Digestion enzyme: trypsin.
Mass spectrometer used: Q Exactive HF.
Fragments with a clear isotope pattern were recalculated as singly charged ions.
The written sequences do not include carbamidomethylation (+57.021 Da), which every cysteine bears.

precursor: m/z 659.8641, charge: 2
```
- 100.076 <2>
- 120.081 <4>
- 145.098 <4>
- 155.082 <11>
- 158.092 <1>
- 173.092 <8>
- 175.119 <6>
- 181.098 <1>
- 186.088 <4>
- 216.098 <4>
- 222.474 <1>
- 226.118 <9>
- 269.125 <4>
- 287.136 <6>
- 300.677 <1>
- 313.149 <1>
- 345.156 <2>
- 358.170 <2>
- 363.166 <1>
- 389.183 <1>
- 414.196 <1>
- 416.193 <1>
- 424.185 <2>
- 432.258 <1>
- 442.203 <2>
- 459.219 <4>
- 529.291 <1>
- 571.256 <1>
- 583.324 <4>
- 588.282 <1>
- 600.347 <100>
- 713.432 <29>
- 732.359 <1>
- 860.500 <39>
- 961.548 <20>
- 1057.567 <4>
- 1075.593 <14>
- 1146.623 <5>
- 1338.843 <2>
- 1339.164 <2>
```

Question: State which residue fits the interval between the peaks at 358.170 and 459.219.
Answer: The observed gap, 101.049, agrees with the residue mass of threonine (T), 101.048.

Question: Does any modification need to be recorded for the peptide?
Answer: The answer is no.

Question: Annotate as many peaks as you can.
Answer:
175.119 → y1 +R
432.258 → y4 +TGV
600.347 → y6 +PA
300.677 → y6++
713.432 → y7 +I
860.500 → y8 +F
961.548 → y9 +T
1075.593 → y10 +N
1146.623 → y11 +A
173.092 → b2 +AT
358.170 → b4 +AN
459.219 → b5 +T
158.092 → y1-NH3
583.324 → y6-NH3
529.291 → y10-H2O++
155.082 → b2-H2O
226.118 → b3-H2O
588.282 → b6-H2O
145.098 → a2
186.088 → int AN
216.098 → int NT
269.125 → int TAN-H2O
287.136 → int TAN
345.156 → int NTF-H2O
363.166 → int NTF
120.081 → imm(F)

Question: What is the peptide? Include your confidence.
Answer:
1. ATANTFIPATGVR (90%)

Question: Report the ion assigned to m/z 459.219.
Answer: The ion at m/z 459.219 is b5, corresponding to the first 5 residues (ATANT), charge 1+.

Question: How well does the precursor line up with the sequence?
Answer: Calculated m/z: 659.8593; error: +7.2 ppm.

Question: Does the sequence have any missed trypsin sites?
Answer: No missed cleavages.